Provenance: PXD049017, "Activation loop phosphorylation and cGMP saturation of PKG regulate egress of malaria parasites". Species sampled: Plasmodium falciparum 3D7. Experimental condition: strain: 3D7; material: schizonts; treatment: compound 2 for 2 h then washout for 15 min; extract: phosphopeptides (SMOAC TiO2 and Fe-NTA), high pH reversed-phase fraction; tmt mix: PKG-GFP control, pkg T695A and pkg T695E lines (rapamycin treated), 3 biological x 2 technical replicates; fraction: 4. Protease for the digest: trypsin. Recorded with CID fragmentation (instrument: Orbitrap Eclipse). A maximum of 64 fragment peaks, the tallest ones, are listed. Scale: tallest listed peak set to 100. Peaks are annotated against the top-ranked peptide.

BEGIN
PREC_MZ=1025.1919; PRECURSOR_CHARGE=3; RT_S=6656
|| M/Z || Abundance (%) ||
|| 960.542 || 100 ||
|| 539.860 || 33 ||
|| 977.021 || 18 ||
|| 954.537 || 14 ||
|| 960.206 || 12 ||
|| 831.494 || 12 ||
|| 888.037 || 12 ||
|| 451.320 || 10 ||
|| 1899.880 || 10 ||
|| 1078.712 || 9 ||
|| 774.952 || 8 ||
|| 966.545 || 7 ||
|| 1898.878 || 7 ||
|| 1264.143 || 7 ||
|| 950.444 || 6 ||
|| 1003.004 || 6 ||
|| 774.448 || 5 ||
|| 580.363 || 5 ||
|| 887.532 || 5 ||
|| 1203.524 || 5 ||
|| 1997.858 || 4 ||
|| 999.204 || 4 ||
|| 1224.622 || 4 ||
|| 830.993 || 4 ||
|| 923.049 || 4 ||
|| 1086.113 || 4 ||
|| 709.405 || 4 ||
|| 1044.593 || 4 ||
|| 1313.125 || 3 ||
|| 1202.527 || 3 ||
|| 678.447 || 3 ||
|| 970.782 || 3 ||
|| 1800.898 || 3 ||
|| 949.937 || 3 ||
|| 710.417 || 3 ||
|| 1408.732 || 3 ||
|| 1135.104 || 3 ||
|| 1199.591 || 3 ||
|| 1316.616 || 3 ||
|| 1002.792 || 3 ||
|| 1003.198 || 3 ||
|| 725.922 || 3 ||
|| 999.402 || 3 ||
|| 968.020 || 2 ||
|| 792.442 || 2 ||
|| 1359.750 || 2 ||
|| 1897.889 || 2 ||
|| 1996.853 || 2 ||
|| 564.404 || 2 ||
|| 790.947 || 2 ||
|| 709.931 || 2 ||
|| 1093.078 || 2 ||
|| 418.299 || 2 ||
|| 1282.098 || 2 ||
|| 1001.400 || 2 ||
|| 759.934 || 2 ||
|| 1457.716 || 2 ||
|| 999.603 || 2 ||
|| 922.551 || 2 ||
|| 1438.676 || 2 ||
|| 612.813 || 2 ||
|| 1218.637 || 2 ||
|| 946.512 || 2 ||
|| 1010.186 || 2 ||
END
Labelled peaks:
y1+ +K[+304.2071]: 451.320
y2+ +E: 580.363
y3+ +E: 709.405
b1+ +[+304.2071]-I: 418.299
b4+ +K[+304.2071]LD: 1078.712
b4++: 539.860
b7++ +PNE: 709.931
b8++ +E: 774.448
b9++ +I: 830.993
b10++ +L: 887.532
y4-H3PO4+: 792.442
y7-H3PO4+: 1202.527
y13-H3PO4+: 1897.889
b8++ 13C: 774.952
y7-H3PO4+ 13C: 1203.524
Best hit: [+304.2071]-IK[+304.2071]LDPNEEILS[+79.9663]NET[+79.9663]EEK[+304.2071]
Est. probability: 0.99
PTMs: a TMTpro tag on the N-terminus, a TMTpro tag on K2, phosphorylation on S11, phosphorylation on T14 and a TMTpro tag on K17 | Calculated mass: 3072.5491 Da | Explained intensity: 25% | Cleavages seen: 9 of 16 | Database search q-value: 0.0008 | Neutral mass: 3072.554 Da | Stretches of unproven order: K2-D4, P5-E7, S11-T14